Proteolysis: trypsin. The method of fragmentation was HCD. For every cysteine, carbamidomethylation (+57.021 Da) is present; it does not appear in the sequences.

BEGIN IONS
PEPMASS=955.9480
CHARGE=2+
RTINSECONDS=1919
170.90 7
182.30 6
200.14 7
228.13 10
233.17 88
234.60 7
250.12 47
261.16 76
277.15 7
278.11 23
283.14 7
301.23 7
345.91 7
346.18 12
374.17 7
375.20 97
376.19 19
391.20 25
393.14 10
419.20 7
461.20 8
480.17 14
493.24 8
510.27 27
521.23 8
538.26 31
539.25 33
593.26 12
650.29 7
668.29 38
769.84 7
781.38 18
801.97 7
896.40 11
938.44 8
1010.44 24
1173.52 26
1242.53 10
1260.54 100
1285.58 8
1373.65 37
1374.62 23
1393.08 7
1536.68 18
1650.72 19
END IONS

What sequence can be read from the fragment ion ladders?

Precursor m/z = 955.9480, charge = 2+, neutral mass = 1909.881 Da.

Start at 19.018 (water plus a proton) and follow the y series from the C-terminus:
y(n) 376.19: +357.17 = an unresolved gap
y(n) 539.25: +163.06 = Y
y(n) 668.29: +129.04 = E
y(n) 781.38: +113.09 = L/I
y(n) 896.40: +115.02 = D
y(n) 1010.44: +114.04 = N
y(n) 1173.52: +163.08 = Y
y(n) 1260.54: +87.02 = S
y(n) 1536.68: +276.14 = a gap consistent with L/I + Y
Final y -> MH+: 374.21 = an unresolved gap

b ions: N-terminus first, starting mass one proton (1.007):
b2 261.16: +260.15 = a gap consistent with F + L/I
b3 375.20: +114.04 = N
b4 538.26: +163.06 = Y
b(n) 1650.72: +1112.46 = an unresolved gap
Mass difference, last b ion to MH+ minus H2O: 242.16 = an unresolved gap

Across the two ladders, b 538.26 to the complement of y 1260.54: 113.10 = L/I
Across the two ladders, b 1650.72 to the complement of y 376.19: 115.01 = D

These steps get as far as [260.15 Da]NYLSYNDLEYD[242.16 Da], leaving the gaps open. L = Leu or Ile.

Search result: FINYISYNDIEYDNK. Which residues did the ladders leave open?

260.15: FI, 260.152 by calculation
242.16: NK, 242.138 by calculation
The whole peptide comes to 1909.873 Da, against 1909.881 measured.

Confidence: 99%
Peak identities: 200.14 int IN-CO, 228.13 int IN, 233.17 a2, 250.12 int NY-CO, 261.16 b2, 277.15 int YI, 278.11 int NY, 375.20 b3, 376.19 y3, 391.20 int INY, 393.14 int YND, 480.17 int SYND, 510.27 a4, 521.23 b4-NH3, 538.26 b4, 539.25 y4, 668.29 y5, 781.38 y6, 896.40 y7, 1010.44 y8, 1173.52 y9, 1242.53 y10-H2O, 1260.54 y10, 1373.65 y11, 1536.68 y12, 1650.72 b13